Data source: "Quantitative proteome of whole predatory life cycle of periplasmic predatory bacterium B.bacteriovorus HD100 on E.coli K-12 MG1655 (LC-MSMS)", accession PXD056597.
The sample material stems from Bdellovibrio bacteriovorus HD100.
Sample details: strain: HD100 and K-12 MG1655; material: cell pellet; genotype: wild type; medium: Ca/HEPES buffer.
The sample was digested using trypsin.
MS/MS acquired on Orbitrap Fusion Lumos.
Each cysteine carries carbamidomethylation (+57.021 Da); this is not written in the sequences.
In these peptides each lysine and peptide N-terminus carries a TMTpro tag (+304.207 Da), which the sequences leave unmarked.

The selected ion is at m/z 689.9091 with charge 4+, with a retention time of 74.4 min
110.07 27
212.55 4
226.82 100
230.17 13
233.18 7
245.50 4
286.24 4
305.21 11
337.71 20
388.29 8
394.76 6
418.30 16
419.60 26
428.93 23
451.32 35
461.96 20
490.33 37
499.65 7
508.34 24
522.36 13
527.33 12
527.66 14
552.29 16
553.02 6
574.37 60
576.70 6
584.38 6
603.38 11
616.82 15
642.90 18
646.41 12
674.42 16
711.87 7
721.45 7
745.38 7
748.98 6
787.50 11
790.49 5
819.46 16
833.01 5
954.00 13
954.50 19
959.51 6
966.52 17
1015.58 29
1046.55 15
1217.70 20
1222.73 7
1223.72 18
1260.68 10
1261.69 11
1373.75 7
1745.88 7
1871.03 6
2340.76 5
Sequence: ELKPAHVITISSNEILLDR - good, 90%
Elemental formula: C111[13C]14H212N28[15N]4O36
Theoretical neutral mass: 2755.6093 Da
Mass error: -0.7 ppm
Share of listed intensity explained: 31%
Cleavages seen: 7 of 18
Species: Bdellovibrio bacteriovorus
Precursor neutral mass: 2755.607 Da
Order not fixed by the main ion series: E1-K3, P4-A5, T9-I10, S12-R19
Fragment matches:
110.07 27 Imm-H
212.55 4 n/a
226.82 100 n/a
230.17 13 n/a
233.18 7 n/a
245.50 4 n/a
286.24 4 n/a
305.21 11 tag ion
337.71 20 n/a
388.29 8 n/a
394.76 6 n/a
418.30 16 n/a
419.60 26 n/a
428.93 23 b6^3
451.32 35 n/a
461.96 20 b7^3
490.33 37 b3^2
499.65 7 b8^3
508.34 24 n/a
522.36 13 n/a
527.33 12 n/a
527.66 14 n/a
552.29 16 n/a
553.02 6 n/a
574.37 60 b5^2
576.70 6 n/a
584.38 6 n/a
603.38 11 n/a
616.82 15 n/a
642.90 18 b6^2
646.41 12 n/a
674.42 16 n/a
711.87 7 n/a
721.45 7 n/a
745.38 7 n/a
748.98 6 b8^2
787.50 11 n/a
790.49 5 b9-H2O^2
819.46 16 n/a
833.01 5 n/a
954.00 13 n/a
954.50 19 n/a
959.51 6 y8
966.52 17 n/a
1015.58 29 n/a
1046.55 15 y9
1217.70 20 n/a
1222.73 7 n/a
1223.72 18 n/a
1260.68 10 y11
1261.69 11 y11 M+1
1373.75 7 y12
1745.88 7 n/a
1871.03 6 n/a
2340.76 5 n/a